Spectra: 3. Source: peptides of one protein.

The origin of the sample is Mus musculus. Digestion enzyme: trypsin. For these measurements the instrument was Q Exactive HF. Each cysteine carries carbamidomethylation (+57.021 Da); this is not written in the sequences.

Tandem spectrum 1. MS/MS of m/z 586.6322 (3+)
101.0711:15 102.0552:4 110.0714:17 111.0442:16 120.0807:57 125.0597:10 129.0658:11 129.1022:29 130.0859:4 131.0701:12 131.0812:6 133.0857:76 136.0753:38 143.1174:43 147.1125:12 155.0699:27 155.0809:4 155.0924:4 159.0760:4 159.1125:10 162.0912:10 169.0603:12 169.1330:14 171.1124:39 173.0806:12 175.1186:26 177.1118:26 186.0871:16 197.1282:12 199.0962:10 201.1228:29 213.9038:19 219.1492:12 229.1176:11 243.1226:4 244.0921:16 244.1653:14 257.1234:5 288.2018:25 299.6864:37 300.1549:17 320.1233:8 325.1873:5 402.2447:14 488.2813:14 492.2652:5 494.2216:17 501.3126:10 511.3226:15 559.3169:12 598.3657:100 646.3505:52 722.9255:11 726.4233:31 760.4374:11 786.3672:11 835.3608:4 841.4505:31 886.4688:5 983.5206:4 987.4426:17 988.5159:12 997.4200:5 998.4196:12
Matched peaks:
| m/z | ion |
|---|---|
| 101.0711 | immonium Q |
| 102.0552 | immonium E |
| 120.0807 | immonium F |
| 143.1174 | a2 |
| 171.1124 | b2 |
| 175.1186 | y1 |
| 244.0921 | DGA internal |
| 299.6864 | y5^2 |
| 300.1549 | b3 |
| 320.1233 | FDG internal |
| 325.1873 | PVQ internal |
| 402.2447 | y3 |
| 501.3126 | y4 |
| 598.3657 | y5 |
| 726.4233 | y7 |
| 841.4505 | y8 |
| 988.5159 | y9 |
Leading candidate: AVEVDQQFDGAPVQVR
Posterior probability: 99%
Other possibilities: none

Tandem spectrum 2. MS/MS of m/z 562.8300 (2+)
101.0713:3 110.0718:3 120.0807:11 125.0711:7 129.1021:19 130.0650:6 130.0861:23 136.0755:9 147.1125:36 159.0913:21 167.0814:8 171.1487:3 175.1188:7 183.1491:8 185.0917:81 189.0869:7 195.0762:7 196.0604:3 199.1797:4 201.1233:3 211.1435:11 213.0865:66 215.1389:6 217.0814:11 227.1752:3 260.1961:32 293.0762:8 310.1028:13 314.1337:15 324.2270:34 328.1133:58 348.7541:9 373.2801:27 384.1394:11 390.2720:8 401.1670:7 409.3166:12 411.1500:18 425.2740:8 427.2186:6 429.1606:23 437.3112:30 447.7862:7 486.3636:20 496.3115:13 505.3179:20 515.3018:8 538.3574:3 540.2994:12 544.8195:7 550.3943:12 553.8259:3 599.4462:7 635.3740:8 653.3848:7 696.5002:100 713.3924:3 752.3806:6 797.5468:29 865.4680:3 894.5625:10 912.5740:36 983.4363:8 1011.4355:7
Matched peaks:
| m/z | ion |
|---|---|
| 129.1021 | y1-18 |
| 130.0861 | y1-17 |
| 147.1125 | y1 |
| 183.1491 | PI-28 internal |
| 185.0917 | a2 |
| 189.0869 | DT-28 internal |
| 195.0762 | b2-18 |
| 199.1797 | IL-28 internal |
| 211.1435 | PI internal |
| 213.0865 | b2 |
| 217.0814 | DT internal |
| 227.1752 | IL internal |
| 260.1961 | y2 |
| 310.1028 | b3-18 |
| 314.1337 | PDT internal |
| 324.2270 | PIL internal |
| 328.1133 | b3 |
| 348.7541 | y6^2 |
| 373.2801 | y3 |
| 390.2720 | y7-18^2 |
| 401.1670 | a4 |
| 411.1500 | b4-18 |
| 425.2740 | TPIL internal |
| 427.2186 | DTPI internal |
| 429.1606 | b4 |
| 437.3112 | PILI internal |
| 447.7862 | y8-18^2 |
| 486.3636 | y4 |
| 496.3115 | y9-18^2 |
| 505.3179 | y9^2 |
| 550.3943 | PILII internal |
| 553.8259 | p-18^2 |
| 599.4462 | y5 |
| 696.5002 | y6 |
| 752.3806 | b7 |
| 797.5468 | y7 |
| 865.4680 | b8 |
| 894.5625 | y8-18 |
| 912.5740 | y8 |
Leading candidate: DPDTPILIIK
Posterior probability: 99%
Other possibilities: none

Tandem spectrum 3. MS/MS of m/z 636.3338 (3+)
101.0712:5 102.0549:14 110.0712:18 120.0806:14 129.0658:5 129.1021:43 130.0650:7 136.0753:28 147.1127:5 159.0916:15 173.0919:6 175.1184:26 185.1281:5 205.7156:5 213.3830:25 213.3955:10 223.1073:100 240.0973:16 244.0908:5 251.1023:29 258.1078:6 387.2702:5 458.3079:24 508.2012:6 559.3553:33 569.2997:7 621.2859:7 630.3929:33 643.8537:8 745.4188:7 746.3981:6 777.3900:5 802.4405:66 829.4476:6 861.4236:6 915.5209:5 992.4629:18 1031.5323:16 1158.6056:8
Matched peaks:
| m/z | ion |
|---|---|
| 101.0712 | immonium Q |
| 102.0549 | immonium E |
| 136.0753 | immonium Y |
| 173.0919 | AT internal |
| 175.1184 | y1 |
| 185.1281 | AI internal |
| 223.1073 | a2 |
| 240.0973 | EQ-18 internal |
| 244.0908 | NE internal |
| 251.1023 | b2 |
| 258.1078 | EQ internal |
| 387.2702 | y3 |
| 458.3079 | y4 |
| 508.2012 | b4 |
| 559.3553 | y5 |
| 621.2859 | b5 |
| 630.3929 | y6 |
| 643.8537 | y12^2 |
| 745.4188 | y7 |
| 802.4405 | y8 |
| 915.5209 | y9 |
| 992.4629 | b8 |
| 1158.6056 | y11 |
Leading candidate: SYEQLKNELGDATAIVR
Posterior probability: 99%
Other possibilities: none

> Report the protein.
Advillin (Avil, O88398).

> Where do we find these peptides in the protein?
AVEVDQQFDGAPVQVR (460-475), DPDTPILIIK (687-696), SYEQLKNELGDATAIVR (721-737).

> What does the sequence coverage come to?
5% of the sequence (43 out of 819 residues).